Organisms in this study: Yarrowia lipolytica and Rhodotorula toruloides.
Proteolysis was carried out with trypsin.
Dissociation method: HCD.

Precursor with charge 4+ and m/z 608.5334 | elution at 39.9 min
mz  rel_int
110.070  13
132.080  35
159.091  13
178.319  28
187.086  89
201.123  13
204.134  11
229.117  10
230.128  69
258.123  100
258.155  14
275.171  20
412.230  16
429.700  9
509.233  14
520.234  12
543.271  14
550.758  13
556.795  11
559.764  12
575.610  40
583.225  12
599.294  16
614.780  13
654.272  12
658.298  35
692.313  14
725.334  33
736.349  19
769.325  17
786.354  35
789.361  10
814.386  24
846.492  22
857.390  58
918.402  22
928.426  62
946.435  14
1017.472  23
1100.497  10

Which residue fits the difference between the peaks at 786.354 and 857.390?
They sit 71.036 apart, and that matches alanine (A) (residue mass 71.037).

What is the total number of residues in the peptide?
Length: 22 residues.

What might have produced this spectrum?
AWVETRPM[Oxidation]SEATQAAQDMHAGK (prob. 99%)

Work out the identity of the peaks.
110.07 immonium H, 159.09 immonium W, 201.12 int(VE-CO), 204.13 y(2), 229.12 int(VE), 230.13 a(2), 258.12 b(2), 258.16 int(TR), 275.17 y(3), 412.23 y(4), 520.23 y(10)-NH3^2, 543.27 y(5), 658.30 y(6), 692.31 y(19)^3, 725.33 y(20)^3, 769.33 y(7)-NH3, 786.35 y(7), 814.39 b(15)-H2O^2, 857.39 y(8), 928.43 y(9)